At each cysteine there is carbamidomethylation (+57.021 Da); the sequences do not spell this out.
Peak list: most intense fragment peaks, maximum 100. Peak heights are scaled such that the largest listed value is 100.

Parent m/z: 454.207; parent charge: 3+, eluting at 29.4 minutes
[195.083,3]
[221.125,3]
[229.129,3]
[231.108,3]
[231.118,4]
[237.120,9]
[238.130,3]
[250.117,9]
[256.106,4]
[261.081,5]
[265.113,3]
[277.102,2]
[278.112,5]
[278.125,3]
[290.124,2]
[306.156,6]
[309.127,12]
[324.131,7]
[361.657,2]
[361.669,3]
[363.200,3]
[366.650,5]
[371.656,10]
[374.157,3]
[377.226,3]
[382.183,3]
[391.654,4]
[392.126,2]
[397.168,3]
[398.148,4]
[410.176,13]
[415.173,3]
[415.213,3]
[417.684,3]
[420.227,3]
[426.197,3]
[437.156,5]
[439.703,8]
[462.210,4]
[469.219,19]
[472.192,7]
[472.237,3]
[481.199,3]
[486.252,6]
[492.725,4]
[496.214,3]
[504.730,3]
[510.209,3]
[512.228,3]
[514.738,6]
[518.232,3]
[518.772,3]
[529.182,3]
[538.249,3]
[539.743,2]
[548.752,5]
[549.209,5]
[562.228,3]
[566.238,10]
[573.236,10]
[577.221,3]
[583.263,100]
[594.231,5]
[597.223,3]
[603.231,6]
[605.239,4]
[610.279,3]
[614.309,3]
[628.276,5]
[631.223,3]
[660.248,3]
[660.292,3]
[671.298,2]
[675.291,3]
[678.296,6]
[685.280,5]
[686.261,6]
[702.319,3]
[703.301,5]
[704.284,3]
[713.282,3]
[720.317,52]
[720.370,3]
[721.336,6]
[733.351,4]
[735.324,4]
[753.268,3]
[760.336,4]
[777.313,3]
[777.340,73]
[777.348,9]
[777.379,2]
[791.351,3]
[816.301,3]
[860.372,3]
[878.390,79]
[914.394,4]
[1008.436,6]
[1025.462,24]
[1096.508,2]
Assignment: TYAFTGHNYMR
ID confidence: near certain, 99%
Modifications: none | Formula: C61H85N17O17S | Calculated mass: 1359.6030 Da | Share of listed intensity explained: 53% | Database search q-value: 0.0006 | Protein: Hemopexin (hpxb, A0A8C7SZC7) | Residues: 272-282 | Residues the ladder does not order: T1-Y2, M10-R11
Assignments:
a_2	237.120
int NY-CO	250.117
int NY	278.112
y_2	306.156
int GHN	309.127
int TGHN	410.176
int HNY	415.173
y_7++	439.703
y_3	469.219
int GHNY	472.192
y_8-NH3++	504.730
y_9-H2O++	539.743
y_9++	548.752
y_4-NH3	566.238
y_4	583.263
y_5-NH3	703.301
y_5	720.317
b_7-H2O	760.336
y_6	777.348
y_7-H2O	860.372
y_7	878.390
y_8-NH3	1008.436
y_8	1025.462
y_9	1096.508

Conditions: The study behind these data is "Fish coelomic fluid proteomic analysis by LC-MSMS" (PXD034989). The digestion used trypsin. Instrument | timsTOF Pro.